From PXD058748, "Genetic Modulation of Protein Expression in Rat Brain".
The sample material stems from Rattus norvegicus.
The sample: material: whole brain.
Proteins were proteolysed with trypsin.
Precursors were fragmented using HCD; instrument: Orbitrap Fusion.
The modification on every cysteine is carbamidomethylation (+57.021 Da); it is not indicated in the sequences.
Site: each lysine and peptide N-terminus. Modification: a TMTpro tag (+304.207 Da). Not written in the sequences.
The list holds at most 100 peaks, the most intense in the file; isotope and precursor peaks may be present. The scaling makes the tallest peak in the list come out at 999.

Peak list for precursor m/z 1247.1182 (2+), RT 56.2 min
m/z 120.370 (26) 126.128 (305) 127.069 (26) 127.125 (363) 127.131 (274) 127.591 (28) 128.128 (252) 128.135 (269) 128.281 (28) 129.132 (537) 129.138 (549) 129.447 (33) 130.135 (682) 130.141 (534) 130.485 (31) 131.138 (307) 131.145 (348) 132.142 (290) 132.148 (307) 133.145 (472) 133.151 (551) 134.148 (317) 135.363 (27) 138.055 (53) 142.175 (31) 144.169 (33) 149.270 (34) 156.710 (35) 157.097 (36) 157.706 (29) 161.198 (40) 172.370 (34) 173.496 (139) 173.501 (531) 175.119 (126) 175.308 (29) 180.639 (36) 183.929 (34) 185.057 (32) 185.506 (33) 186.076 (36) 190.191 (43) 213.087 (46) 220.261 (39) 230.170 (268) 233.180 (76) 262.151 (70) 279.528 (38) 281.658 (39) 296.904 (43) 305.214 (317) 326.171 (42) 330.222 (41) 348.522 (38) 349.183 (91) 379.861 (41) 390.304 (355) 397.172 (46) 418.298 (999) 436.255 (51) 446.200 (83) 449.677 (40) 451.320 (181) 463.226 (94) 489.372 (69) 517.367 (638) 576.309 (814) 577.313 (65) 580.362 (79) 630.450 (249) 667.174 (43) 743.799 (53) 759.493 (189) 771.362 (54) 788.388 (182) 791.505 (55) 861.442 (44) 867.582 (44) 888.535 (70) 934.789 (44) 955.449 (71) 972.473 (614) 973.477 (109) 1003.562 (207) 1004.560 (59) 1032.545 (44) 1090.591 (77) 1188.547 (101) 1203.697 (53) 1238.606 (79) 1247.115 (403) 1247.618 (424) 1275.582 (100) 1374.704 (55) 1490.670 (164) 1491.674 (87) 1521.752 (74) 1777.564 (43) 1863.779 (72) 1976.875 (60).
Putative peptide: LVLEEDSQSSEPSPDLNSSR (0.99)
Bonds covered: 16 of 19
Source protein: Telomeric repeat-binding factor (Terf2, D3ZJF7)
Location: 399-418
Organism: Rattus norvegicus
Precursor neutral mass: 2492.222 Da
Residues whose order the peaks leave open: S10-E11, P12-S13, P14-D15
Identified fragments: 126.128 reporter, 127.125 reporter, 127.131 reporter, 128.128 reporter, 128.135 reporter, 129.132 reporter, 129.138 reporter, 130.135 reporter, 130.141 reporter, 131.138 reporter, 131.145 reporter, 132.142 reporter, 132.148 reporter, 133.145 reporter, 133.151 reporter, 134.148 reporter, 175.119 y1, 213.087 internal-PD, 262.151 y2, 305.214 tag ion, 326.171 internal-PDL, 349.183 y3, 390.304 a1, 397.172 internal-PSPD, 418.298 b1, 446.200 y4-NH3, 463.226 y4, 489.372 a2, 517.367 b2, 576.309 y5, 577.313 y5 isotope, 630.450 b3, 759.493 b4, 771.362 y7-NH3, 788.388 y7, 888.535 b5, 955.449 y9-NH3, 972.473 y9, 973.477 y9 isotope, 1003.562 b6, 1004.560 b6 isotope, 1090.591 b7, 1188.547 y11, 1238.606 prec-NH3^2, 1247.115 prec^2, 1247.618 prec^2 isotope, 1275.582 y12, 1374.704 b10-H2O, 1490.670 y14, 1491.674 y14 isotope, 1521.752 b11, 1863.779 y17, 1976.875 y18